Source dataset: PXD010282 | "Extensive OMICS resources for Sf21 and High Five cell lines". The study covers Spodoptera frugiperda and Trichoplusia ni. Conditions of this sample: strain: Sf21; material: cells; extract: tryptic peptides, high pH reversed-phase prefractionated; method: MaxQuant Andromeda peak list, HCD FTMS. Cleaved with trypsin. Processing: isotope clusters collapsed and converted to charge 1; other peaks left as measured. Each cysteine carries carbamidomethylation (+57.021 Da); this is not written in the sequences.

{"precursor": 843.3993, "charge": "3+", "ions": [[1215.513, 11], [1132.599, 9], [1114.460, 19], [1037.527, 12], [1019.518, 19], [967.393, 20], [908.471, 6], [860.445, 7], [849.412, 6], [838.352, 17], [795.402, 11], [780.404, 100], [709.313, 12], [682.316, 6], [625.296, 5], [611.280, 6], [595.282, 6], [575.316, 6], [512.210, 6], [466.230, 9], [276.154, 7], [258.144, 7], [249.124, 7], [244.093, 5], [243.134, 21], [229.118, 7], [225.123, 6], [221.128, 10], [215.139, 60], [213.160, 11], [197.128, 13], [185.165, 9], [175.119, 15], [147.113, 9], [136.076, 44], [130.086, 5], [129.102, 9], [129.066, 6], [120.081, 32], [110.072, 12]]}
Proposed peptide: EIIDSATHVALYTFEENEW(kyn)EK, probability 90%
Modifications: oxidation to kynurenine on W19
Chemical formula: C113H166N26O40
Share of listed intensity explained: 65%
Bond coverage: 11 of 20
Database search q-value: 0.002
Observed mass: 2527.176 Da
Residues whose order the peaks leave open: E1-I2, I3-A10, L11-Y12
Peaks accounted for:
  147.113 y1
  276.154 y2
  466.230 y3
  595.282 y4
  709.313 y5
  838.352 y6
  967.393 y7
  1114.460 y8
  1215.513 y9
  243.134 b2
  1037.527 b10
  129.102 y1-H2O
  130.086 y1-NH3
  258.144 y2-H2O
  225.123 b2-H2O
  849.412 b8-H2O
  1019.518 b10-H2O
  1132.599 b11-H2O
  215.139 a2
  221.128 internal TF-CO
  229.118 internal ID
  244.093 internal EN
  249.124 internal TF
  110.072 Imm-H
  120.081 Imm-F
  136.076 Imm-Y